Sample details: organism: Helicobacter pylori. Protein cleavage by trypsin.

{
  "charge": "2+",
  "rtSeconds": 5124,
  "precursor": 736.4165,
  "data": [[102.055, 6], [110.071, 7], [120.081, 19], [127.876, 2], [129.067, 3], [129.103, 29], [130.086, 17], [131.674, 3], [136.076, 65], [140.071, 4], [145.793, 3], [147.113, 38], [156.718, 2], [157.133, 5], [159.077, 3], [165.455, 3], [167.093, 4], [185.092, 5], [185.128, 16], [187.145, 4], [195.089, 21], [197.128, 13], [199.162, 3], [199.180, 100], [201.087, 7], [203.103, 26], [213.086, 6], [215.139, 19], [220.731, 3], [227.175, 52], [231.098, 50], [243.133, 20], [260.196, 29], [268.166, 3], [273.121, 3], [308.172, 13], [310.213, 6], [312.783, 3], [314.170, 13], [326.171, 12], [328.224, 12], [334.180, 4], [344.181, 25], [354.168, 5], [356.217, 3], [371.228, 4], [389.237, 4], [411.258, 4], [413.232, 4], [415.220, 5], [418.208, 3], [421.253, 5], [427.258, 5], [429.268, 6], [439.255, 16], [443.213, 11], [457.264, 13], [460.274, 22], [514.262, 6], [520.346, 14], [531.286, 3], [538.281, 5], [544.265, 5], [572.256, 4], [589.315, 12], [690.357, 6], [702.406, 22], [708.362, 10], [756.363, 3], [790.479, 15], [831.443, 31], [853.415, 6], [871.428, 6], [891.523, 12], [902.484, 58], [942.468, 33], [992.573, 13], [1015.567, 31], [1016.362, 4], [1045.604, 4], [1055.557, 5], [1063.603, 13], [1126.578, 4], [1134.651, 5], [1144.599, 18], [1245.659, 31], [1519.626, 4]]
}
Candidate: LLTELAELEAEIK
Conf.: low, 50%
Not ruled out: LLTELAEIEAEIK - low, 50%
Observed mass: 1470.818 Da
What each peak is, taking the likeliest candidate:
199.180,a2
902.484,y8
227.175,b2
231.098,internal TE
147.113,y1
1245.659,y11
1015.567,y9
831.443,y7
260.196,y2
129.103,y1-H2O
203.103,internal TE-CO
344.181,internal LTE
702.406,y6
460.274,y4
243.133,internal EL
215.139,internal LT
1144.599,y10
130.086,y1-NH3
185.128,internal LA
439.255,b4-H2O
197.128,internal LT-H2O
314.170,internal ELA
457.264,b4
589.315,y5
326.171,internal LTE-H2O
328.224,b3
443.213,internal ELAE
201.087,internal AE
213.086,internal TE-H2O
310.213,b3-H2O
102.055,E immonium
429.268,a4
415.220,internal TELA
157.133,internal LA-CO
427.258,internal LAEL
389.237,y3
371.228,y3-H2O
1126.578,y10-H2O
187.145,internal LT-CO